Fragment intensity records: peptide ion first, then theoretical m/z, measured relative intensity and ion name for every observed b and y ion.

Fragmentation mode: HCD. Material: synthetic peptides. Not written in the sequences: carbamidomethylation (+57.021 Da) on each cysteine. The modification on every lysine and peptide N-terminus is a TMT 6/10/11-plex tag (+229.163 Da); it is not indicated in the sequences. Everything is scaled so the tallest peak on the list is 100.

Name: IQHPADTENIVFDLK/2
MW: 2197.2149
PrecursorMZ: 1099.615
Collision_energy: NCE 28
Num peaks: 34
343.254 33 b1
376.276 43 y1
471.313 71 b2
489.360 100 y2
561.293 3 b8(2+)
604.387 22 y3
608.372 100 b3
618.315 11 b9(2+)
674.857 8 b10(2+)
705.424 3 b4
751.455 30 y4
776.462 9 b5
795.932 3 y12(2+)
850.524 23 y5
855.438 13 b13(2+)
864.462 8 y13(2+)
891.489 43 b6
928.491 4 y14(2+)
963.608 7 y6
992.536 4 b7
1077.651 16 y7
1121.579 7 b8
1206.693 5 y8
1235.622 10 b9
1307.741 33 y9
1348.706 10 b10
1422.768 8 y10
1447.774 11 b11
1493.805 7 y11
1590.858 60 y12
1594.843 4 b12
1709.870 28 b13
1727.917 9 y13
1822.954 5 b14

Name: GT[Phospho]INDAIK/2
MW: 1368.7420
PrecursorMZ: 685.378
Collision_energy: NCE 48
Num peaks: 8
287.192 53 b1
376.276 100 y1
468.206 4 b2
489.360 21 y2
560.397 37 y3
675.424 7 y4
789.467 4 y5
902.551 2 y6

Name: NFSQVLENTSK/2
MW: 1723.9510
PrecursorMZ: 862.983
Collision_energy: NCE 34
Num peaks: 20
344.213 88 b1
376.276 57 y1
463.308 70 y2
491.282 64 b2
564.355 38 y3
578.314 48 b3
678.398 99 y4
706.372 100 b4
805.441 91 b5
807.441 69 y5
918.525 51 b6
920.525 95 y6
1019.593 45 y7
1047.567 46 b7
1147.652 18 y8
1161.610 18 b8
1234.684 42 y9
1262.658 13 b9
1349.690 7 b10
1381.752 21 y10

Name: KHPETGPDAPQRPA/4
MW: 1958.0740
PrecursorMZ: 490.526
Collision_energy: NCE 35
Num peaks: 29
187.108 8 y2
242.167 1 b2(3+)
284.664 50 y5(2+)
294.218 5 b1(2+)
317.532 4 b4(3+)
320.182 2 y6(2+)
343.209 10 y3
351.215 2 b5(3+)
362.747 59 b2(2+)
370.222 7 b6(3+)
402.573 2 b7(3+)
411.274 3 b3(2+)
426.222 2 y8(2+)
440.915 9 b8(3+)
471.267 36 y4
475.795 41 b4(2+)
526.319 16 b5(2+)
554.829 53 b6(2+)
568.320 100 y5
587.428 9 b1
603.356 2 b7(2+)
639.357 21 y6
660.869 82 b8(2+)
696.388 7 b9(2+)
724.487 11 b2
754.384 12 y7
851.437 2 y8
908.458 2 y9
1009.506 2 y10

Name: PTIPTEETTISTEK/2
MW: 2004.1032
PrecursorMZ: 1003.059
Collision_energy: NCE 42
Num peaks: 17
327.223 2 b1
376.276 34 y1
428.271 100 b2
505.318 11 y2
541.355 33 b3
606.366 11 y3
693.398 20 y4
739.455 3 b5
806.482 6 y5
868.498 4 b6
907.530 3 y6
997.540 3 b7
1008.577 2 y7
1098.588 2 b8
1137.620 2 y8
1199.636 1 b9
1464.763 4 y11

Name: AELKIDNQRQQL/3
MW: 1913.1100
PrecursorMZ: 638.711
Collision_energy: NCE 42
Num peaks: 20
132.102 9 y1
260.160 4 y2
301.207 34 b1
388.219 3 y3
430.250 55 b2
450.800 70 b4(2+)
507.342 27 b5(2+)
543.334 27 b3
544.320 12 y4
564.855 100 b6(2+)
621.877 29 b7(2+)
685.906 23 b8(2+)
686.399 22 y9(2+)
742.941 13 y10(2+)
763.956 5 b9(2+)
786.422 65 y6
807.462 7 y11(2+)
901.449 15 y7
1014.533 10 y8
1371.791 2 y9

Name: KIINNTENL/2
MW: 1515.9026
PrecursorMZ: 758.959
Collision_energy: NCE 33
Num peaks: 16
132.102 3 y1
246.145 14 y2
375.187 2 y3
464.323 17 b4(2+)
476.235 1 y4
521.345 34 b5(2+)
571.869 47 b6(2+)
587.428 16 b1
636.390 100 b7(2+)
693.411 63 b8(2+)
700.512 11 b2
813.596 9 b3
927.639 5 b4
1041.682 6 b5
1142.730 3 b6
1271.772 5 b7

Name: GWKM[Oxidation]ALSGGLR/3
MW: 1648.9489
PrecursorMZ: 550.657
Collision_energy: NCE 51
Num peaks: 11
175.119 100 y1
287.192 45 b1
288.203 9 y2
345.224 7 y3
402.246 24 y4
415.768 22 b3(2+)
473.271 27 b2
489.278 21 y5
602.362 15 y6
673.399 34 y7
738.426 3 b10(2+)